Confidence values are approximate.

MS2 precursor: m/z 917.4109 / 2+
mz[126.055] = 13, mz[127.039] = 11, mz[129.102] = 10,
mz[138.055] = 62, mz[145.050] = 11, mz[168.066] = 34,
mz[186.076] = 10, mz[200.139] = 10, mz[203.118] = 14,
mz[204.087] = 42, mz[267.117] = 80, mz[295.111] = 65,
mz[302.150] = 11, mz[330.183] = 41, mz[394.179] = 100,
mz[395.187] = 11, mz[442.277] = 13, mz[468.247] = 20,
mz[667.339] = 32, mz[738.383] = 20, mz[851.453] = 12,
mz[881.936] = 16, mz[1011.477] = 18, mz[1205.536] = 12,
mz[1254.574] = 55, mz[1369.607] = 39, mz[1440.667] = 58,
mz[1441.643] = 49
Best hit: M(ox)FVADGGEC(cam)LAAQSYAK (99%)
Mods: oxidation on M1 and carbamidomethylation on C9
Chemical formula: C78H120N20O27S2
Precursor error: -0.0 ppm
Bond coverage: 9 of 16
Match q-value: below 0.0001
Protein match: Aspartate aminotransferase (LOC101244012, A0A3Q7I4P2)
Position in protein: 236-252
Taxon: Solanum lycopersicum
Precursor neutral mass: 1832.807 Da
Order not fixed by the main ion series: M1-F2, G6-E8, A12-Q13, S14-K17
Peak annotations:
mz[126.055] = 13 (none), mz[127.039] = 11 (none), mz[129.102] = 10 (y1-H2O),
mz[138.055] = 62 (none), mz[145.050] = 11 (none), mz[168.066] = 34 (none),
mz[186.076] = 10 (none), mz[200.139] = 10 (y2-H2O), mz[203.118] = 14 (none),
mz[204.087] = 42 (none), mz[267.117] = 80 (a2), mz[295.111] = 65 (b2),
mz[302.150] = 11 (none), mz[330.183] = 41 (b3-CH4SO), mz[394.179] = 100 (b3),
mz[395.187] = 11 (none), mz[442.277] = 13 (none), mz[468.247] = 20 (y4),
mz[667.339] = 32 (y6), mz[738.383] = 20 (y7), mz[851.453] = 12 (y8),
mz[881.936] = 16 (none), mz[1011.477] = 18 (y9), mz[1205.536] = 12 (none),
mz[1254.574] = 55 (y12), mz[1369.607] = 39 (y13), mz[1440.667] = 58 (y14),
mz[1441.643] = 49 (none)

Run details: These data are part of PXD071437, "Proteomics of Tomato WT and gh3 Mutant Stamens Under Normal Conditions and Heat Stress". In terms of species, the sample is from Solanum lycopersicum. The protease used was trypsin. Acquisition instrument: Q Exactive.